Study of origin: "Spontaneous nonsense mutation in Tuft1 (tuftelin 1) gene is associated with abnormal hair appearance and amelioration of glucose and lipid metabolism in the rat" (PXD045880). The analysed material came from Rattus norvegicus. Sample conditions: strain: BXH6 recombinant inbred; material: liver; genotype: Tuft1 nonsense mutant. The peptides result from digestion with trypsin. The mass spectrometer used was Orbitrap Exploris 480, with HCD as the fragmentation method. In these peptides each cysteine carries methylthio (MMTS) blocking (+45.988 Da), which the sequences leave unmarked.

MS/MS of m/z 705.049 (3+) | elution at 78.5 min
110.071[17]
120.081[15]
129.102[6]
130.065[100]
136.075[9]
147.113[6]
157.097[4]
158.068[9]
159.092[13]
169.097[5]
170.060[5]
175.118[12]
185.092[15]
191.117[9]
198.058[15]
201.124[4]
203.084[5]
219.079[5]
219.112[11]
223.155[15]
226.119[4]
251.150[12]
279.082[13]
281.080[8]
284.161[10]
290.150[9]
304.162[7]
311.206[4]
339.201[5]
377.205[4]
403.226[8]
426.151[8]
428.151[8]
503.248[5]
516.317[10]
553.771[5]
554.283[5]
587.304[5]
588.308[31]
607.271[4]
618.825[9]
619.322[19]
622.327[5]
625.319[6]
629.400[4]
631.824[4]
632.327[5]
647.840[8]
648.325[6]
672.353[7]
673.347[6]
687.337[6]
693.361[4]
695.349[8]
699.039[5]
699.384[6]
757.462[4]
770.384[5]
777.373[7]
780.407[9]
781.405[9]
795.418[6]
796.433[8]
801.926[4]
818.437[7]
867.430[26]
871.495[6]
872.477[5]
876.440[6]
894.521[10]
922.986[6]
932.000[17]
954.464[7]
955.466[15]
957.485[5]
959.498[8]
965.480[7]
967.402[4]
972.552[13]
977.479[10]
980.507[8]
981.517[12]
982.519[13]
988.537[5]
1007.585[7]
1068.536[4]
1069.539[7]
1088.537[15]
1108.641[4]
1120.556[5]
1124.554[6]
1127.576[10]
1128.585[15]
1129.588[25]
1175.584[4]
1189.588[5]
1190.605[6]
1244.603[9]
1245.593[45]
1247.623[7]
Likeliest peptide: HIFLGQGDHTLGALVEHLR 0.99
Modifications: none
Explained intensity: 19%
Bond coverage: 9 of 18
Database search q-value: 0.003
Protein's organism: Rattus norvegicus
Assigned peaks: 110.071 -> immonium H; 120.081 -> immonium F; 175.118 -> y1; 223.155 -> a2; 251.150 -> b2; 377.205 -> b7^2+; 503.248 -> b9^2+; 553.771 -> b10^2+; 672.353 -> y12-NH3^2+; 699.039 -> prec-H2O^3+; 699.384 -> prec-NH3^3+; 780.407 -> b15^2+; 801.926 -> y15^2+; 894.521 -> y8; 922.986 -> y17-H2O^2+; 932.000 -> y17^2+; 988.537 -> y18^2+; 1007.585 -> y9; 1088.537 -> b10-H2O; 1108.641 -> y10